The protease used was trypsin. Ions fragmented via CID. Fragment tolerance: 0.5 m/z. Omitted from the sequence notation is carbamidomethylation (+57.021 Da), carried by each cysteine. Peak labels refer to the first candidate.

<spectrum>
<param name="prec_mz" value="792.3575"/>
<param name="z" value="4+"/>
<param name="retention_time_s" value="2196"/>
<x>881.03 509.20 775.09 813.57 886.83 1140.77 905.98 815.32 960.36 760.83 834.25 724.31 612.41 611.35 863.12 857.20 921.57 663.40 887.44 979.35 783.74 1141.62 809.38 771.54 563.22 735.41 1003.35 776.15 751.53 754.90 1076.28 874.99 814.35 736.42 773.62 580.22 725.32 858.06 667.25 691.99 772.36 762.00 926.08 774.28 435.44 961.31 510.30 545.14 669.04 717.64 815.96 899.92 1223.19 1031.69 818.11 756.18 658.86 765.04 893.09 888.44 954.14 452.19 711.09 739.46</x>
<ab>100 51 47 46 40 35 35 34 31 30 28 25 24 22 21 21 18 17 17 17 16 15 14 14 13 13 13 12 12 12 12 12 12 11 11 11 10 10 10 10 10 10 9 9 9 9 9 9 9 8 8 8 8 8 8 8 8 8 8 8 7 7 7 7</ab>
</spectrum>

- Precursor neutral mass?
  Mass (neutral) 3165.401 Da, computed as (m/z − 1.00728) × 4.

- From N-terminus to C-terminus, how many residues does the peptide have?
  31 residues long.

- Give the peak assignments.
  y4	452.19
y5	509.20
y6	580.22
y7	667.25
y8	724.31
y9	887.44
y14^2+	658.86
y16^2+	771.54
y18^2+	893.09
y19^2+	921.57
y21^2+	1031.69
b13^2+	691.99
b14^2+	735.41
b15^2+	813.57
b17^2+	926.08
b21^2+	1076.28
b22^2+	1140.77
b22^3+	760.83
b23^3+	815.32
b24^3+	834.25
b26^3+	886.83
b27^3+	905.98
b28^3+	960.36
b29^3+	979.35
y6-NH3	563.22
y5 iso1	510.30
y8 iso1	725.32
y9 iso1	888.44

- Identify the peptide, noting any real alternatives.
    KPQVEESYGSGYGSRPQGGGEEYGSAGYGGR (confidence 99%)

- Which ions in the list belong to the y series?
  y4, y5, y6, y7, y8, y9, y14, y16, y18, y19 and y21.

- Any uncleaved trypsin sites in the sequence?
  None present.